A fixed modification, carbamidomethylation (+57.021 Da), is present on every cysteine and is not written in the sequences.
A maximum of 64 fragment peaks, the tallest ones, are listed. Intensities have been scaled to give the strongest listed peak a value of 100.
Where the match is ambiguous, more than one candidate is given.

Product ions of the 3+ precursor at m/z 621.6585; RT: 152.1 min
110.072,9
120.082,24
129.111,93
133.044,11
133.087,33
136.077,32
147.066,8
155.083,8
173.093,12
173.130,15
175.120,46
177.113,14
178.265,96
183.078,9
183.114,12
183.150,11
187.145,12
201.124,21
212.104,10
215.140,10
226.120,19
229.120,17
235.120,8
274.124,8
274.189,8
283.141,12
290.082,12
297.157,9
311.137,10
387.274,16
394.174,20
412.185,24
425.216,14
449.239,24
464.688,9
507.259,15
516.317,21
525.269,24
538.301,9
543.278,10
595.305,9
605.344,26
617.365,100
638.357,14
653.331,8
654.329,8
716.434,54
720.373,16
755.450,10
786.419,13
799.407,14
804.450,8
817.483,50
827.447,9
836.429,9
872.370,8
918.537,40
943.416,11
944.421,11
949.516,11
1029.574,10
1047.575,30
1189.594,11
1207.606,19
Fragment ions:
m/z 175.120: y_1 +R
m/z 274.189: y_2 +V
m/z 387.274: y_3 +L
m/z 516.317: y_4 +E
m/z 617.365: y_5 +T
m/z 716.434: y_6 +V
m/z 817.483: y_7 +T
m/z 918.537: y_8 +T
m/z 1047.575: y_9 +E
m/z 1207.606: y_10 +C
m/z 543.278: b_6
m/z 1189.594: y_10-18
m/z 595.305: y_10-18(2+)
m/z 183.078: b_2-18
m/z 311.137: b_4-18
m/z 412.185: b_5-18
m/z 525.269: b_6-18
m/z 638.357: b_7-18
m/z 173.093: a_2
m/z 173.130: internal TV-28
m/z 183.114: internal TV-18
m/z 187.145: internal TL-28
m/z 201.124: internal TV
m/z 215.140: internal TL
m/z 274.124: internal LC
m/z 290.082: internal CE
m/z 133.044: Imm-C(cam)
Peptide candidates:
#1 EAGATLLCETTVTELVR 0.99
Precursor error: +4.4 ppm | Share of listed intensity explained: 48% | Bond coverage: 11 of 16 | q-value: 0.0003 | Protein: Protein FixC (RHE_PD00226, Q8KLB7) | Neutral mass: 1861.954 Da

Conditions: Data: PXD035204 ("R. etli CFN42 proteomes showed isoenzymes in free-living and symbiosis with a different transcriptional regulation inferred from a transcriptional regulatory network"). Sample: Rhizobium etli CFN 42. Recorded for this sample: strain: CFN42; material: bacteroids from root nodules; setting: symbiosis with Phaseolus vulgaris; time: 18 days post-inoculation. The proteins underwent trypsin digestion. Instrument used: LTQ. Fragmentation used: HCD.